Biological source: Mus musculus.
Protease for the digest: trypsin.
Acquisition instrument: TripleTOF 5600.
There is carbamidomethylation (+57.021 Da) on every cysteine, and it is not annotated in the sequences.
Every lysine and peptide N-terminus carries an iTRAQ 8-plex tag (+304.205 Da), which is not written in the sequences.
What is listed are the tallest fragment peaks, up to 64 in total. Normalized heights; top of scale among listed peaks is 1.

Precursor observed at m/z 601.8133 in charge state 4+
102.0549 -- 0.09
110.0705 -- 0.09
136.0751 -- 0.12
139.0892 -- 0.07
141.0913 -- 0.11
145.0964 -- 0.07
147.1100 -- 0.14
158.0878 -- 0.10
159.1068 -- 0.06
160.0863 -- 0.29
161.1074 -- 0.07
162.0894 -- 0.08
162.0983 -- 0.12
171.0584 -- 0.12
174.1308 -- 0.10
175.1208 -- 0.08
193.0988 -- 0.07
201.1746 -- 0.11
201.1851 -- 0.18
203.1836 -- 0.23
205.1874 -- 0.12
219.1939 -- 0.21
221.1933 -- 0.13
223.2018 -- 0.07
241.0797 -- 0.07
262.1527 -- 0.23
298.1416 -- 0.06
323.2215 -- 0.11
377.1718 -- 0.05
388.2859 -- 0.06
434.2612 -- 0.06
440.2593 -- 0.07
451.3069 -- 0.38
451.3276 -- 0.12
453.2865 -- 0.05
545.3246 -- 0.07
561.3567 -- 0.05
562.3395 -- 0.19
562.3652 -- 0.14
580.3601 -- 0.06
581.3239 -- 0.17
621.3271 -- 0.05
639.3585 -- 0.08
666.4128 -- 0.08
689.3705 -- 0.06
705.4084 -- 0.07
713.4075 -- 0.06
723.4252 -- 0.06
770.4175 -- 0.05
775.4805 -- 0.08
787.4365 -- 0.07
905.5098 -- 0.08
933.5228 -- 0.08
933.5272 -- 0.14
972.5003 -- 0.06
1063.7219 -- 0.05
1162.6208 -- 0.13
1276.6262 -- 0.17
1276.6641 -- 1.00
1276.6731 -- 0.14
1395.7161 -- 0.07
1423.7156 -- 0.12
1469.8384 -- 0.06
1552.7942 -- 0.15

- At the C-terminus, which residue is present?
  Lysine, written K.

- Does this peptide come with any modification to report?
  None to report.

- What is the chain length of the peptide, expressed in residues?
  It contains 15 residues.

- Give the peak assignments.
    102.0549 imm. E
  545.3246 b2-NH3
  562.3395 y2-NH3
  562.3652 b2
  581.3239 b7²⁺
  666.4128 y3
  705.4084 y4-H2O
  723.4252 y4
  933.5272 b5
  1276.6731 b8
  1423.7156 b9
  1552.7942 b10

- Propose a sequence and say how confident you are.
  TRLEELDDFEEGSQK
Estimated probability: 99%